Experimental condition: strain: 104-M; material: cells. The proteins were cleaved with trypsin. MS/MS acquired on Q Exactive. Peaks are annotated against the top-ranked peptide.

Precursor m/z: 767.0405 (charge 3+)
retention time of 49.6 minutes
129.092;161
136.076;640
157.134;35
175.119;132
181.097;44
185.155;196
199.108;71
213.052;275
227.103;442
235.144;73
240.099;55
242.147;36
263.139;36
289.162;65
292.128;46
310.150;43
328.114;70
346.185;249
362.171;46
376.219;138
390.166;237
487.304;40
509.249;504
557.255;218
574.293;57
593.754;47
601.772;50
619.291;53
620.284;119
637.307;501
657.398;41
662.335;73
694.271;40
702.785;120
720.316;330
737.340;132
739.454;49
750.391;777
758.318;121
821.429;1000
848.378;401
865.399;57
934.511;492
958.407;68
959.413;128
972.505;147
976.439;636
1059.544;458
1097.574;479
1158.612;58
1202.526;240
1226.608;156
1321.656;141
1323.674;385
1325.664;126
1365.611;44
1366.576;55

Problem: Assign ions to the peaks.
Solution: y1 +R = 175.119; y2 +N = 289.162; y3 +G = 346.185; y4 +Y = 509.249; y5 +Q = 637.307; y6 +L = 750.391; y7 +A = 821.429; y8 +L = 934.511; y9 +Y = 1097.574; y10 +E = 1226.608; y11 +P = 1323.674; y11 2+ = 662.335; b5 = 557.255; b6 +Y = 720.316; b7 +Q = 848.378; b8 +Q = 976.439; b10 +PE = 1202.526; b10 2+ = 601.772; b11 +Y = 1365.611; y5-NH3 = 620.284; b8-NH3 = 959.413; internal-PE-CO = 199.108; internal-PE = 227.103; internal-YQ = 292.128; internal-PDD = 328.114; internal-PEY = 390.166; Y immonium = 136.076

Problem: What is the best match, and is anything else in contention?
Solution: KPDDTYQQPEYLALQYGNR (very strong)

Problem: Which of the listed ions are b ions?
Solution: b5, b6, b7, b8, b10 and b11.

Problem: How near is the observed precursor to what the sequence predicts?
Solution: The computed m/z is 767.0378; the error is therefore +3.5 ppm.

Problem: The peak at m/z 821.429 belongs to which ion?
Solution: Assignment for m/z 821.429: y7, i.e. the last 7 residues (ALQYGNR), charge 1+.